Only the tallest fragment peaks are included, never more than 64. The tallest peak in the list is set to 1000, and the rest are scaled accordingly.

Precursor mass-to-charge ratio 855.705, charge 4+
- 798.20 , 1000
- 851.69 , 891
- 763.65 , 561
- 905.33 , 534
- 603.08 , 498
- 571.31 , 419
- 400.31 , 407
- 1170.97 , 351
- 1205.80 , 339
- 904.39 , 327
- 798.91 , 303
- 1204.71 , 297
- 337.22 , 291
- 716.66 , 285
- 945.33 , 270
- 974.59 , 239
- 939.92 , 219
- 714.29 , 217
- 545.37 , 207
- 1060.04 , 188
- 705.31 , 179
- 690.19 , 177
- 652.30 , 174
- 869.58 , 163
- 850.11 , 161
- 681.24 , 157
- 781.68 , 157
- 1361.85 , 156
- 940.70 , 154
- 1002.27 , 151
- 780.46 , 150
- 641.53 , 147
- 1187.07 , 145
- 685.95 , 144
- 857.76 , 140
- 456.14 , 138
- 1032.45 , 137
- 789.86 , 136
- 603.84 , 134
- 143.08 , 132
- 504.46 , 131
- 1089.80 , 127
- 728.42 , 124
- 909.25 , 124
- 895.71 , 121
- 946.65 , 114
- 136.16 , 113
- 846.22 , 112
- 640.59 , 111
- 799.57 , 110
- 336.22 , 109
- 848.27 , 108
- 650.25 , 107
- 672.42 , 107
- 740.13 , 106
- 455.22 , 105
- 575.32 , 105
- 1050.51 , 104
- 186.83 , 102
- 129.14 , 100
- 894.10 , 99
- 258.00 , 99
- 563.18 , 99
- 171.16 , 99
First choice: QPQFSPLKMEEQVAVIYAGVN[+0.9840]GYLDKLPVGK
Conf.: 0.90
Modified residues: deamidation on N21; Calculated monoisotopic mass: 3418.7847 Da; Bond coverage: 8 of 30; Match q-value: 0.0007; From protein: ATP synthase subunit alpha (atpA, A9W2R3); Protein positions: 430-460; Neutral mass: 3418.791 Da; Order taken from the database: Q1-A14, V15-I16, A18-V20, G22-Y23, L24-D25, K26-L27, P28-K31
Matched peaks: y15++ (798.20), y17+++ or y11++ (603.08), b5-NH3+ (571.31), y4+ (400.31), y17++ (904.39), y11+ (1204.71), b3-NH3+ (337.22), y14++ (716.66), y10++ (545.37), y8+ (869.58), b7-H2O+ (780.46), y6+ (641.53), y10+ (1089.80), immonium Y (136.16), b3-H2O+ (336.22), y1-H2O+ (129.14)

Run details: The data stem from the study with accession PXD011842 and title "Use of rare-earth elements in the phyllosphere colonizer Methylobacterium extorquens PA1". The sample analysed here came from Methylorubrum extorquens PA1. Sample details: strain: PA1; material: bacterial cells. The peptides result from digestion with trypsin. Tandem mass spectra were obtained on Orbitrap Fusion by means of HCD fragmentation. MS2 resolution: low (0.5 m/z tolerance).